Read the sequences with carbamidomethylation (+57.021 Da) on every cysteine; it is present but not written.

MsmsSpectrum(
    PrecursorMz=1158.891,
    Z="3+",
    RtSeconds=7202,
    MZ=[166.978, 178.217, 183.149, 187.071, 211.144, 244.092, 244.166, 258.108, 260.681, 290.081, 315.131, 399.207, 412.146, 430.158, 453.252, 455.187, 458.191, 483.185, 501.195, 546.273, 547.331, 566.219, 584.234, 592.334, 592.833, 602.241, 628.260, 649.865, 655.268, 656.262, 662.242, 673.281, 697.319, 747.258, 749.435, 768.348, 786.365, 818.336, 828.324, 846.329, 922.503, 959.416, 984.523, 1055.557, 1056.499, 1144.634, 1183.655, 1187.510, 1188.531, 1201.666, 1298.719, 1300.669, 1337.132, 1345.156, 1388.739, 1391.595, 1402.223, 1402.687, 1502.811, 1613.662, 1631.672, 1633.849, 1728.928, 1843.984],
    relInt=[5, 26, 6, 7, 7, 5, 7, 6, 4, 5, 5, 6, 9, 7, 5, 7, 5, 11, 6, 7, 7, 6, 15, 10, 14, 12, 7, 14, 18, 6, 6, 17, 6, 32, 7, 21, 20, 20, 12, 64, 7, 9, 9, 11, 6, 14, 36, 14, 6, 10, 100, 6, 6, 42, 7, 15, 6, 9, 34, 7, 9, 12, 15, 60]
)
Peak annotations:
y2 +KP 244.166
y7 749.435
y11 1144.634
y12 +G 1201.666
y13 +P 1298.719
y13(2+) 649.865
y15 +GF 1502.811
y16 +M 1633.849
y18 +PL 1843.984
y18(2+) 922.503
y26(2+) 1345.156
b7 602.241
b8 +A 673.281
b9 +L 786.365
b17 1631.672
y12-H2O 1183.655
y12-H2O(2+) 592.334
y17-H2O 1728.928
b6-H2O 455.187
b7-H2O 584.234
b8-H2O 655.268
b9-H2O 768.348
b17-H2O 1613.662
int LP-CO 183.149
int EG 187.071
int LP 211.144
int EGG 244.092
int GEA 258.108
int EC 290.081
int GGEA 315.131
int PLMG 399.207
int PSGSE 458.191
int PLMGF 546.273
int PLHAK 547.331
y12-H2O(2+)+i 592.833
Peptide matches: {"ATEGGGEALPSGSECEVPLMGFPGPGLQSPLHAKP": "fairly confident, 90%"}
Matched intensity: 63% | Bond coverage: 11 of 34 | Protein: Vasorin (VASN, Q6EMK4) | Observed mass: 3473.651 Da | Cleavage: one end was not made by the enzyme | Order not shown by the fragments: A1-E7, P10-V17, P18-L19, G21-F22, P25-Q28, S29-A33, K34-P35

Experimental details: Sample organism: Homo sapiens. Sample details: material: retinal pigment epithelium, organelle-enriched fraction; clinical group: early AMD (Minnesota Grading System stage 2). Digestion was done with trypsin. The data come from Orbitrap Fusion Lumos.